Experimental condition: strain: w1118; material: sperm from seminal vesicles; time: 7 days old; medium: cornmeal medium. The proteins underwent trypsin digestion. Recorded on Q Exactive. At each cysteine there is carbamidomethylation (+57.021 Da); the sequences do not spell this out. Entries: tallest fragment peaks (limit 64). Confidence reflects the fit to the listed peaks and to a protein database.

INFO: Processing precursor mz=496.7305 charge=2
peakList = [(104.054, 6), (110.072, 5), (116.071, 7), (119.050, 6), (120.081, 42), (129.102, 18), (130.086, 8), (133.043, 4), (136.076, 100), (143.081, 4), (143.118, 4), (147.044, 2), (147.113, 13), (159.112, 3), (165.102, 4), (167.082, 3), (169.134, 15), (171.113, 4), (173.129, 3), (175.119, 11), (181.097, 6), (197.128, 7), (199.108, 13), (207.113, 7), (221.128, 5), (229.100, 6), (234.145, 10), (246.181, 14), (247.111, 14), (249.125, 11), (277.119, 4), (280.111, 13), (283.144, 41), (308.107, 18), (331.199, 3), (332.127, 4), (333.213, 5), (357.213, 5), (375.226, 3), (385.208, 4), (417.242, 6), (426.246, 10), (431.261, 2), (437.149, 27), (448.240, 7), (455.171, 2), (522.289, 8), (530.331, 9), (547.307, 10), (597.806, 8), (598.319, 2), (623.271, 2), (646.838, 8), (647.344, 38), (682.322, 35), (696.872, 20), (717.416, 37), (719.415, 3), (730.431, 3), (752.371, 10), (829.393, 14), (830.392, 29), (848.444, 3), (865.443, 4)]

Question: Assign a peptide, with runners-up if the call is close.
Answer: YFCFEVK 99%

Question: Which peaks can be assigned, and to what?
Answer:
147.113	y1+
246.181	y2+
375.226	y3+
522.289	y4+
682.322	y5+
829.393	y6+
129.102	y1-H2O+
130.086	y1-NH3+
357.213	y3-H2O+
283.144	a2+
437.149	internal CFE
455.171	internal FCF
120.081	imm(F)
133.043	imm(C(cam))
136.076	imm(Y)